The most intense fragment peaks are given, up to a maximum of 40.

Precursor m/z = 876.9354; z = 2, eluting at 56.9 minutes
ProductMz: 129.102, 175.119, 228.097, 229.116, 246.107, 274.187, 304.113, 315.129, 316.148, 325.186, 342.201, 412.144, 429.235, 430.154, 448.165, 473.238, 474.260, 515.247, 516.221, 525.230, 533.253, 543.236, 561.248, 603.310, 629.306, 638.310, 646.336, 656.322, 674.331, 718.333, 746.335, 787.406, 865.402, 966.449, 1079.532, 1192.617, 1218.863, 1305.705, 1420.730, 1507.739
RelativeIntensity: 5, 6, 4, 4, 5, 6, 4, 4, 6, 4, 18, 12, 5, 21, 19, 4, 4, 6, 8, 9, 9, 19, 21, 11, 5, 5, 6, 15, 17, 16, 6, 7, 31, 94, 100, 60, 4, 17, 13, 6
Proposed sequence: SGTSDLLLTFDEAEVR - 99%
PTMs: none
Chemical formula: C75H121N19O29
Calculated monoisotopic mass: 1751.8578 Da
Intensity explained: 89%
Source protein: Vinculin (VCL, P18206)
Residues: 117-132
Organism: Homo sapiens
Neutral mass: 1751.856 Da
Residues whose order the peaks leave open: S1-T3, A13-E14
Matched peaks:
- 1079.532: y9
- 966.449: y8
- 1192.617: y10
- 865.402: y7
- 561.248: b6
- 430.154: b5-H2O
- 543.236: b6-H2O
- 448.165: b5
- 342.201: int. DLL
- 674.331: b7
- 1305.705: y11
- 718.333: y6
- 656.322: b7-H2O
- 1420.730: y12
- 603.310: y5
- 533.253: a6
- 787.406: b8
- 175.119: y1
- 1507.739: y13
- 274.187: y2
- 646.336: a7
- 316.148: int. SDL
- 246.107: b3
- 429.235: int. SDLL
- 228.097: b3-H2O
- 315.129: b4-H2O
- 304.113: int. TSD
- 474.260: y4
- 229.116: int. DL

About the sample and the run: Organism of origin: Homo sapiens. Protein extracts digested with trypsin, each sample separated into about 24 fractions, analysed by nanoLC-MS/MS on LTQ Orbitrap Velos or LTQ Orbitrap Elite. Fragmentation was carried out by HCD.